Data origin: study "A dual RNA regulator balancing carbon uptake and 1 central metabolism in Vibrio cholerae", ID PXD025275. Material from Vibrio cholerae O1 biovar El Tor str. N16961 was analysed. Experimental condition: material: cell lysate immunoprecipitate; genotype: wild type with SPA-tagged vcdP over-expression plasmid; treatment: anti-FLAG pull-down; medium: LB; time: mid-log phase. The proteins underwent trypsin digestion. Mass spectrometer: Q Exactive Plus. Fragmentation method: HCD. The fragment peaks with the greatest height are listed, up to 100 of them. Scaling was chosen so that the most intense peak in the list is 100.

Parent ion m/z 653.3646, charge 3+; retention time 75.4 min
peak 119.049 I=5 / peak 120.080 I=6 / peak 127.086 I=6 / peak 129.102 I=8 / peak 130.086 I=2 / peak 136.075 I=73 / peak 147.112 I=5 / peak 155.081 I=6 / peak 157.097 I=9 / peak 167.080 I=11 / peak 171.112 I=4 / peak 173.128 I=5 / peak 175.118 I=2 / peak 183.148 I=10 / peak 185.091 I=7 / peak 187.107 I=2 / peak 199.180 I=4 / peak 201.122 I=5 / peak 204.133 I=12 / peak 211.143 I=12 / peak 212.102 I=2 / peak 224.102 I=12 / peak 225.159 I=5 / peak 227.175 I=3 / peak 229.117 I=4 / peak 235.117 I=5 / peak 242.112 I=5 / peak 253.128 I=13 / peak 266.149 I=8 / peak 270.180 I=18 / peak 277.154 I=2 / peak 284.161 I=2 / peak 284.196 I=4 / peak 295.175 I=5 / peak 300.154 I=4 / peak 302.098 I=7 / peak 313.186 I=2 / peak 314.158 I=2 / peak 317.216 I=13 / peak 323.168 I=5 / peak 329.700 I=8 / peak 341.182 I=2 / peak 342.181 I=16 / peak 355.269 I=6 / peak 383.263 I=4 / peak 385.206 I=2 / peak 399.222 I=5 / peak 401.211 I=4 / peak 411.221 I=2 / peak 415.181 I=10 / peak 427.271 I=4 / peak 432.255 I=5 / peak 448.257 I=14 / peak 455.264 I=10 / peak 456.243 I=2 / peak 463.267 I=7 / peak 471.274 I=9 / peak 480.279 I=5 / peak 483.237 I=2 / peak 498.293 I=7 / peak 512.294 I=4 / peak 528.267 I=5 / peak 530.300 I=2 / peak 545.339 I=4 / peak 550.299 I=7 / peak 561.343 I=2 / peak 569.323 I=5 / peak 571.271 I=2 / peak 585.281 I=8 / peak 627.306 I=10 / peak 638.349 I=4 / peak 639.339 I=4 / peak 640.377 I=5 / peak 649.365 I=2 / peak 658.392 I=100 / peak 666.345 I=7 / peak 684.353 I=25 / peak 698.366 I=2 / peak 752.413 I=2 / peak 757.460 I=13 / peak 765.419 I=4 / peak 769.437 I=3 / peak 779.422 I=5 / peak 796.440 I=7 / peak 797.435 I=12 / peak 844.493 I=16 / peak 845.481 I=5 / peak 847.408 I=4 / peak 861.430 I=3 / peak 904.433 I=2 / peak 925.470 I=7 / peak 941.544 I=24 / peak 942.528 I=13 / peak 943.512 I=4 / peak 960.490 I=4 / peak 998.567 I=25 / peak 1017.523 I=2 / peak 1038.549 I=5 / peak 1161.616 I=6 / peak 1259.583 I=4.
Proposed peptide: VGLLDADIYGPSVPLMLGK
Probability: 45%
Other candidates: VGLLDADIYGPSVPIMLGK 45%
Fragment annotation (top candidate): int GP-CO 127.086 | a2 129.102 | y1-NH3 130.086 | imm Y 136.075 | y1 147.112 | int GP 155.081 | b2 157.097 | int PS-H2O 167.080 | int GL 171.112 | int PL-CO 183.148 | int PS 185.091 | y2-NH3 187.107 | int LL-CO 199.180 | int LD-CO 201.122 | y2 204.133 | int PL 211.143 | int GPS-H2O 224.102 | int LL 227.175 | int LD 229.117 | int GPS 242.112 | int PSV-H2O 266.149 | b3 270.180 | int IY 277.154 | int PSV 284.161 | int GLL 284.196 | int LDA 300.154 | int DAD 302.098 | y3 317.216 | y6^2 329.700 | int GPSV 341.182 | int PLM 342.181 | a4 355.269 | b4 383.263 | int GLLD 399.222 | int LDAD 415.181 | y4 448.257 | int PLML 455.264 | y9^2 471.274 | b5-H2O 480.279 | b5 498.293 | y5 561.343 | b6 569.323 | y6 658.392 | b7-H2O 666.345 | b7 684.353 | y7 757.460 | a8 769.437 | b8-H2O 779.422 | b8 797.435 | y8 844.493 | y9 941.544 | b9 960.490 | y10 998.567 | b10 1017.523 | y11 1161.616